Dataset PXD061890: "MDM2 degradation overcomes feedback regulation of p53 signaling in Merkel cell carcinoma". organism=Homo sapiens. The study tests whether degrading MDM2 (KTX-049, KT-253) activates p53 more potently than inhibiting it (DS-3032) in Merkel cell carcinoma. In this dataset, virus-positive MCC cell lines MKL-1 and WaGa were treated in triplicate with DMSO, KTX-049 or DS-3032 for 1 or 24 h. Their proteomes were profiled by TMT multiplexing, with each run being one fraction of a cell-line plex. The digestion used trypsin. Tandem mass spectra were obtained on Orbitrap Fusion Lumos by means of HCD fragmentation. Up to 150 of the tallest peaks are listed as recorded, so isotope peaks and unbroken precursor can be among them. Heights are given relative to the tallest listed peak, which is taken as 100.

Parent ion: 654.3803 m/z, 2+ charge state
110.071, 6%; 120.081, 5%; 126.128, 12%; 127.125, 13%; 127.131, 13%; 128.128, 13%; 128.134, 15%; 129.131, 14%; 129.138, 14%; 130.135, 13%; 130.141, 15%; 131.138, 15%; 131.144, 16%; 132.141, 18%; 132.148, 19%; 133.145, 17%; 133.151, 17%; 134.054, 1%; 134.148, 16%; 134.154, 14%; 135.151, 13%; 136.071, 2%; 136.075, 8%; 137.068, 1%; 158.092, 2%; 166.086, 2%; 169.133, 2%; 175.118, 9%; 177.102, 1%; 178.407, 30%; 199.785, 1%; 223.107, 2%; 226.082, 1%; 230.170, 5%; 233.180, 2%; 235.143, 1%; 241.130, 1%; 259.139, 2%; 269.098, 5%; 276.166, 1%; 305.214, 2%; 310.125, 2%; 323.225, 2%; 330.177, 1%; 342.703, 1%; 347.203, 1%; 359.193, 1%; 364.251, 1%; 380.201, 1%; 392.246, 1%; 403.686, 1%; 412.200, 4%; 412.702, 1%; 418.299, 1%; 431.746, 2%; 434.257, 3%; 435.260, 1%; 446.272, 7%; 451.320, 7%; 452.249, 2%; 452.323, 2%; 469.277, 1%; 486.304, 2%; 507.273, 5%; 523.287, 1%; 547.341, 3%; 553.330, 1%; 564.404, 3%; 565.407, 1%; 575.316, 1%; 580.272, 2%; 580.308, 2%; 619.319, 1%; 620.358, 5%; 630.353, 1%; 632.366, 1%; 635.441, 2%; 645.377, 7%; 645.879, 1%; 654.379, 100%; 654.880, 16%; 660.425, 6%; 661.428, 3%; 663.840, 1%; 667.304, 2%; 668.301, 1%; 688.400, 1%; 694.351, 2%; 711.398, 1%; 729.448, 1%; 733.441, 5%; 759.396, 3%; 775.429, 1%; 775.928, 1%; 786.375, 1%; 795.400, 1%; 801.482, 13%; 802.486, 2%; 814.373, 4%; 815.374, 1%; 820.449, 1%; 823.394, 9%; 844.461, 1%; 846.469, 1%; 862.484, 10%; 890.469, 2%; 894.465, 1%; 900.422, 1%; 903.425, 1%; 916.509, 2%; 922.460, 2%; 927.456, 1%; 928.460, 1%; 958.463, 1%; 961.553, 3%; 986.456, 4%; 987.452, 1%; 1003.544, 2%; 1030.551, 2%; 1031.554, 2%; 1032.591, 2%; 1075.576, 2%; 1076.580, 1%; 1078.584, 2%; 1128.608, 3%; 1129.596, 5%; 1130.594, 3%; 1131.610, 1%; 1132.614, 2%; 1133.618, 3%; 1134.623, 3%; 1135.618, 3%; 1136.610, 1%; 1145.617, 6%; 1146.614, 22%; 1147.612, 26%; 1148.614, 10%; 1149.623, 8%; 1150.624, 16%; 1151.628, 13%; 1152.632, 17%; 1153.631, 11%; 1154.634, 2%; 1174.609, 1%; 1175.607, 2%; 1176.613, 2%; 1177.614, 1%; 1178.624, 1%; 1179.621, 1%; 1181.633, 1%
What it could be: {"[+304.2071]-SDLIEVATR": "very high"}
Mods: a TMTpro tag on the N-terminus
Formula: C50[13C]7H99N13[15N]2O19
Theoretical neutral mass: 1306.7417 Da
Matched intensity: 57%
Bond coverage: 8 of 8
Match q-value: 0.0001
Species: Homo sapiens
Measured neutral mass: 1306.746 Da
Stretches of unproven order: none
Ions assigned:
- 175.118: y_1
- 276.166: y_2
- 347.203: y_3
- 446.272: y_4
- 575.316: y_5
- 688.400: y_6
- 801.482: y_7
- 916.509: y_8
- 392.246: b_1
- 507.273: b_2
- 620.358: b_3
- 733.441: b_4
- 862.484: b_5
- 961.553: b_6
- 1032.591: b_7
- 158.092: y_1-NH3
- 259.139: y_2-NH3
- 330.177: y_3-NH3
- 364.251: a_1
- 645.377: precursor-H2O^2+
- 654.379: precursor^2+
- 305.214: intact tag
- 126.128: tag reporter
- 127.125: tag reporter
- 127.131: tag reporter
- 128.128: tag reporter
- 128.134: tag reporter
- 129.131: tag reporter
- 129.138: tag reporter
- 130.135: tag reporter
- 130.141: tag reporter
- 131.138: tag reporter
- 131.144: tag reporter
- 132.141: tag reporter
- 132.148: tag reporter
- 133.145: tag reporter
- 133.151: tag reporter
- 134.148: tag reporter
- 134.154: tag reporter
- 135.151: tag reporter
- 645.879: precursor-H2O^2+ 13C
- 654.880: precursor^2+ 13C
- 802.486: y_7 13C